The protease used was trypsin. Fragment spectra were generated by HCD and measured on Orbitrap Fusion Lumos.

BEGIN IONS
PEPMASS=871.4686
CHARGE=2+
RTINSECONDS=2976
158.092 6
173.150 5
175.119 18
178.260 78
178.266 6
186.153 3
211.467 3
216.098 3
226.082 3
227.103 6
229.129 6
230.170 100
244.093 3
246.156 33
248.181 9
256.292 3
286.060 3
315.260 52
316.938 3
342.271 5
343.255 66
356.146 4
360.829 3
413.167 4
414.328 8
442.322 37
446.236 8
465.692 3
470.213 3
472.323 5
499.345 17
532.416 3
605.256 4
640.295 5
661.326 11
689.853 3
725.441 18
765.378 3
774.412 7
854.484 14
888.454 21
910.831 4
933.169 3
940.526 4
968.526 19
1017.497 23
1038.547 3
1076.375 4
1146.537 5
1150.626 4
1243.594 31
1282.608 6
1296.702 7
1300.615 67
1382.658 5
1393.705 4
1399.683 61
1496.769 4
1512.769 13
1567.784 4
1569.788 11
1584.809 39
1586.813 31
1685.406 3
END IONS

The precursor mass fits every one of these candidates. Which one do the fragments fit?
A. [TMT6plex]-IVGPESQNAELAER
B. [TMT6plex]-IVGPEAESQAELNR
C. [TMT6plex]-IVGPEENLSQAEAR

[TMT6plex]-IVGPEENLSQAEAR, option C. Matched fragment ions of the b and y series: 11 for A, 10 for B and 19 for C.

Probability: 99%
Assignments: 230.170: tag ion, 1300.615: y12, 343.255: b1, 1399.683: y13, 315.260: a1, 442.322: b2, 246.156: y2, 1243.594: y11, 1017.497: y9, 888.454: y8, 968.526: b7, 175.119: y1, 725.441: b5, 499.345: b3, 854.484: b6, 661.326: y6, 446.236: y4, 414.328: a2, 774.412: y7, 1296.702: b10, 1282.608: y12-H2O, 227.103: int PE, 158.092: y1-NH3, 229.129: y2-NH3, 1382.658: y13-NH3, 1146.537: y10, 413.167: int GPEE, 940.526: a7, 1496.769: b12, 356.146: int PEE, 1150.626: b9-H2O, 216.098: int SQ, 226.082: int EN-H2O, 244.093: int EN